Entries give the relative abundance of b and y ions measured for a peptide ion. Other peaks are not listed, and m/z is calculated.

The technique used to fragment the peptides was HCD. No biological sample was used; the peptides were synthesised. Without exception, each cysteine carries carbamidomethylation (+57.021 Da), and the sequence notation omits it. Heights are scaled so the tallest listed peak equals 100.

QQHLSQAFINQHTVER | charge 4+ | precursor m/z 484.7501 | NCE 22
175.119 <4> y1; 297.653 <12> b5++; 321.172 <4> y5++; 361.683 <12> b6++; 381.868 <16> y9+++; 385.201 <2> y6++; 394.183 <8> b3; 397.201 <12> b7++; 403.230 <4> y3; 405.547 <4> y10+++
442.223 <41> y7++; 448.234 <8> y11+++; 470.735 <4> b8++; 477.244 <4> y12+++; 478.241 <2> b12+++; 498.765 <80> y8++; 504.278 <10> y4; 507.267 <4> b4; 560.625 <4> y14+++; 572.299 <100> y9++
594.299 <10> b5; 603.311 <2> y15+++; 607.817 <75> y10++; 641.337 <14> y5; 671.847 <14> y11++; 715.363 <8> y12++; 722.358 <4> b6; 769.395 <2> y6; 793.395 <6> b7; 883.438 <4> y7

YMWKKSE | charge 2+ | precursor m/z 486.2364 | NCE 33
148.060 <14> y1; 235.092 <10> y2; 295.111 <16> b2; 339.184 <24> y5++; 363.187 <83> y3; 404.705 <38> y6++; 412.710 <7> b6++; 481.190 <3> b3; 491.282 <57> y4; 677.362 <100> y5
808.402 <34> y6

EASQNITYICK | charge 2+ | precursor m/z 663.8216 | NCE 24
147.113 <13> y1; 201.087 <14> b2; 288.119 <4> b3; 307.143 <54> y2; 416.178 <4> b4; 420.228 <29> y3; 520.266 <7> y8++; 530.221 <6> b5; 563.782 <25> y9++; 583.291 <35> y4
599.300 <3> y10++; 643.305 <8> b6; 684.339 <100> y5; 744.352 <2> b7; 797.423 <29> y6; 907.416 <2> b8; 911.466 <46> y7; 1020.500 <2> b9; 1039.524 <8> y8; 1126.556 <19> y9

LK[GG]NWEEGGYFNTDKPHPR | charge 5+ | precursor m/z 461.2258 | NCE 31
137.082 <9> y3+++; 175.119 <6> y1; 253.645 <6> y4++; 272.172 <35> y2; 284.156 <2> y7+++; 317.693 <15> y5++; 328.679 <3> b4++; 356.229 <9> b2; 371.193 <10> y9+++; 375.206 <9> y6++
393.201 <3> b5++; 409.231 <11> y3; 425.547 <6> y10+++; 425.730 <37> y7++; 444.555 <4> y11+++; 457.722 <1> b6++; 463.562 <7> y12+++; 470.272 <18> b3; 482.752 <79> y8++; 486.233 <2> b7++
506.283 <100> y4; 556.286 <88> y9++; 634.378 <23> y5; 637.817 <12> y10++; 656.351 <20> b4; 666.328 <9> y11++; 694.839 <17> y12++; 749.405 <12> y6; 759.360 <3> y13++; 785.394 <6> b5
850.453 <9> y7; 964.496 <5> y8; 1028.480 <2> b8; 1111.564 <1> y9

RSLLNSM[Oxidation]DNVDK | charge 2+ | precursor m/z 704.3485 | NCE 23
147.113 <86> y1; 262.140 <100> y2; 470.309 <14> b4; 475.251 <100> y4; 573.782 <29> b10++; 584.352 <14> b5; 933.446 <86> b8; 1047.489 <14> b9; 1146.557 <57> b10; 1261.584 <71> b11

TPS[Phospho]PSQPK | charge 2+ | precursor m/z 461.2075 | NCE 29
147.113 <4> y1; 199.108 <33> b2; 244.166 <28> y2; 278.658 <4> y5++; 366.106 <4> b3; 372.224 <2> y3; 410.684 <100> y7++; 459.256 <2> y4; 556.309 <40> y5; 678.249 <4> b6
723.307 <11> y6; 820.360 <4> y7

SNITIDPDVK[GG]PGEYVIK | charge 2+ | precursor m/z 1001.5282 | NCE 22
147.113 <3> y1; 202.082 <18> b2; 260.197 <8> y2; 315.166 <23> b3; 359.265 <3> y3; 416.214 <36> b4; 522.329 <6> y4; 529.298 <17> b5; 644.325 <48> b6; 679.869 <29> y11++
737.383 <12> y12++; 793.925 <8> y13++; 805.445 <71> y7; 844.449 <28> y14++; 856.405 <4> b8; 900.991 <11> y15++; 928.475 <3> b16++; 955.473 <12> b9; 1047.583 <31> y8; 1146.652 <9> y9
1197.611 <29> b10; 1261.679 <4> y10; 1358.731 <100> y11; 1473.758 <57> y12; 1480.728 <3> b13; 1586.842 <11> y13; 1687.890 <5> y14; 1742.859 <3> b15

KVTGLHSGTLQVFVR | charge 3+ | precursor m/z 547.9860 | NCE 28
175.119 <8> y1; 228.171 <9> b2; 260.666 <1> y4++; 274.187 <4> y2; 318.695 <23> b6++; 324.695 <3> y5++; 362.211 <11> b7++; 381.237 <4> y6++; 390.722 <6> b8++; 421.256 <25> y3
441.246 <18> b9++; 497.788 <18> b10++; 499.324 <11> b5; 503.788 <2> y9++; 520.324 <33> y4; 561.817 <25> b11++; 572.317 <17> y10++; 611.351 <13> b12++; 636.383 <7> b6; 648.383 <41> y5
657.370 <9> y12++; 684.885 <6> b13++; 707.894 <100> y13++; 757.428 <69> y14++; 761.467 <15> y6; 862.515 <8> y7; 881.484 <5> b9; 919.536 <20> y8; 994.568 <4> b10; 1006.568 <24> y9

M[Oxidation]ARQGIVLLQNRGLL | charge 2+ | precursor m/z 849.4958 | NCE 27
219.080 <11> b2; 375.181 <24> b3; 503.239 <16> b4; 572.352 <18> y5; 698.896 <100> b12++; 772.413 <20> b7; 775.978 <33> y14++; 783.948 <47> b14++; 813.494 <38> y7; 885.497 <29> b8
926.578 <36> y8; 998.582 <29> b9; 1025.647 <31> y9; 1126.640 <24> b10; 1195.752 <36> y11; 1323.811 <29> y12

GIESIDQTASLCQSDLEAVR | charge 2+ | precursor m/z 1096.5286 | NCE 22
175.119 <35> y1; 345.224 <27> y3; 387.187 <15> b4; 474.267 <25> y4; 500.271 <8> b5; 587.351 <14> y5; 615.298 <13> b6; 702.378 <9> y6; 743.357 <14> b7; 789.410 <24> y7
844.405 <25> b8; 915.442 <15> b9; 917.469 <26> y8; 946.955 <25> y17++; 1002.474 <12> b10; 1011.476 <15> y18++; 1077.499 <100> y9; 1115.558 <14> b11; 1190.583 <41> y10; 1277.615 <96> y11
1348.653 <64> y12; 1449.700 <49> y13; 1577.759 <24> y14; 1692.786 <60> y15; 1718.790 <12> b16; 1847.833 <12> b17

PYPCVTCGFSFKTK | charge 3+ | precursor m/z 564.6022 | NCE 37
147.113 <25> y1; 248.160 <75> y2; 261.123 <70> b2; 305.682 <11> y5++; 376.255 <54> y3; 487.742 <9> y8++; 518.207 <66> b4; 523.324 <42> y4; 538.266 <9> y9++; 610.356 <100> y5
617.275 <25> b5; 667.815 <14> y11++; 716.342 <37> y12++; 757.424 <29> y6; 814.446 <76> y7; 974.476 <61> y8; 1075.524 <87> y9; 1174.593 <38> y10; 1334.623 <20> y11

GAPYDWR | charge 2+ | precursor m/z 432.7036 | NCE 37
129.066 <6> b2; 175.119 <16> y1; 226.119 <4> b3; 361.198 <100> y2; 368.674 <5> y5++; 476.225 <13> y3; 639.289 <25> y4; 736.341 <7> y5

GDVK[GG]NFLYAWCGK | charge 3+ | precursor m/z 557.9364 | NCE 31
147.113 <2> y1; 173.056 <3> b2; 204.134 <6> y2; 272.124 <3> b3; 311.144 <2> y5++; 364.165 <38> y3; 388.190 <4> b6++; 392.676 <6> y6++; 444.732 <1> b7++; 514.262 <6> b4
550.244 <48> y4; 621.281 <57> y5; 628.305 <6> b5; 700.843 <3> y10++; 750.377 <1> y11++; 775.373 <31> b6; 784.345 <100> y6; 888.457 <12> b7; 897.429 <8> y7; 1044.497 <2> y8
1158.540 <1> y9